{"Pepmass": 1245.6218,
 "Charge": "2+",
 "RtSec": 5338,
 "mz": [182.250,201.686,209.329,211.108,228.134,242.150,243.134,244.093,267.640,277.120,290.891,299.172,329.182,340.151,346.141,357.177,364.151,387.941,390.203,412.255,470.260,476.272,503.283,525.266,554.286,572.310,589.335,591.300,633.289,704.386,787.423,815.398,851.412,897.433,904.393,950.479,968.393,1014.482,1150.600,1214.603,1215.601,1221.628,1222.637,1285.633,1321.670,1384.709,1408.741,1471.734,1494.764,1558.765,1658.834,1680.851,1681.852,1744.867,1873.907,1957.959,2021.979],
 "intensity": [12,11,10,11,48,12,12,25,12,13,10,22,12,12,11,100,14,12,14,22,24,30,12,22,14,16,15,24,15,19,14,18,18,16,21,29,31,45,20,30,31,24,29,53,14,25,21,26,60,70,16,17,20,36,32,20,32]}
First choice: LNELFESVSSVASLYM[Oxidation]IDSELK - 99%
Mods: oxidation on M16; Molecular formula: C110H176N24O39S; Error: +1.7 ppm; Bonds covered: 15 of 21; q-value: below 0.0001; Source protein: Diaphanous protein, homolog 1, putative (EHI_118260, C4LZ08); Position in protein: 490-511; Residues whose order the peaks leave open: L1-N2, S7-V8, S13-L14, S19-K22
Explained peaks:
mz,ion
211.108,b2-NH3
228.134,b2
243.134,internal-EL
244.093,internal-NE
277.120,internal-FE
329.182,a3
340.151,b3-NH3
346.141,internal-FES-H2O
357.177,b3
364.151,internal-FES
390.203,internal-ELF
470.260,b4
476.272,y4
591.300,y5
704.386,y6
787.423,y7-CH4SO
815.398,b7-H2O
851.412,y7
950.479,y8-CH4SO
1014.482,y8
1150.600,y10-CH4SO
1214.603,y10
1215.601,y10 isotope
1285.633,y11
1384.709,y12
1471.734,y13
1494.764,y14-CH4SO
1558.765,y14
1744.867,y16
1873.907,y17

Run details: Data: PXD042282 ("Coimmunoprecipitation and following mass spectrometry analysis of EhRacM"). This sample is of Entamoeba histolytica HM-1:IMSS origin. The sample: strain: HM-1:IMSS; material: trophozoites; genotype: HA-EhRacM overexpression; treatment: DSP crosslinking; medium: BIS medium; extract: anti-HA co-immunoprecipitation eluate. Protein digestion was performed with trypsin. Tandem mass spectra were obtained on Orbitrap Fusion Lumos.